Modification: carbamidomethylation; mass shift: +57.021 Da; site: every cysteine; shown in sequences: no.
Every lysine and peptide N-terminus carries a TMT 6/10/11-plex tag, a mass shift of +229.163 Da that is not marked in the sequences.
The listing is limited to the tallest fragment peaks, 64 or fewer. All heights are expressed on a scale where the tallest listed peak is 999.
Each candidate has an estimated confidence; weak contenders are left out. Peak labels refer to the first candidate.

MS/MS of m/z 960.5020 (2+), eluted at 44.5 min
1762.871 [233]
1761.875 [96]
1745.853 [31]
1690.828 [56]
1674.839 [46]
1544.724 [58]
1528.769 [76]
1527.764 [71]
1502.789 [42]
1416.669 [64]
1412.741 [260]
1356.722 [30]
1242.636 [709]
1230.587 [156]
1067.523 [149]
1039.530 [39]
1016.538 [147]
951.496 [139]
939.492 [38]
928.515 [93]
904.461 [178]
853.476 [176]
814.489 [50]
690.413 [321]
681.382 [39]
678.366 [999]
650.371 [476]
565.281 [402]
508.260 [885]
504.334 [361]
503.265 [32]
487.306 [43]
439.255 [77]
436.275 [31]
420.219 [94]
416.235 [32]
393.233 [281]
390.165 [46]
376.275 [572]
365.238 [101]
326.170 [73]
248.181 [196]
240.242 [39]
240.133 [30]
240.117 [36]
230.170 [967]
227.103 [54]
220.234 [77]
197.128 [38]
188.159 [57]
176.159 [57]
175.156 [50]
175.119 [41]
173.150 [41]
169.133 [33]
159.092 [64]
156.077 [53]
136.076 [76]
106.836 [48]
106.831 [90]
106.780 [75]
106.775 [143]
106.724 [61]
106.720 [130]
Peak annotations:
  376.28 y1
  504.33 y2
  690.41 y3
  853.48 y4
  1016.54 y5
  1242.64 y7
  1412.74 y9
  1527.76 y10
  393.23 b1
  508.26 b2
  565.28 b3
  678.37 b4
  904.46 b6
  1067.52 b7
  1230.59 b8
  1416.67 b9
  1544.72 b10
  487.31 y2-17
  365.24 a1
  650.37 a4
  1039.53 a7
  951.50 precursor-18^2
  227.10 int(PE)
  390.17 int(PEY)
  136.08 imm(Y)
  159.09 imm(W)
  230.17 whole tag
  1528.77 y10+i
ID: YDGLPEYYWQK (99%)
PTMs: only the fixed ones
Formula: C87[13C]8H132N16[15N]2O24
Mass error: +1.2 ppm
Intensity explained: 77%
Protein match: SufD family Fe-S cluster assembly protein (DQK91_11755, A0A6P1ZIQ2)
Protein positions: 81-91
Measured neutral mass: 1918.989 Da
Residues whose order the peaks leave open: P5-E6

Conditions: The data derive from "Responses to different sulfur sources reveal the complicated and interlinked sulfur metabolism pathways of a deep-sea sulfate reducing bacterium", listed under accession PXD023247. The sample is from Oceanidesulfovibrio marinus. Experimental condition: run type: fraction series; strain: CS1; material: cells. The peptides result from digestion with trypsin. MS instrument: Q Exactive Plus | fragmentation: HCD.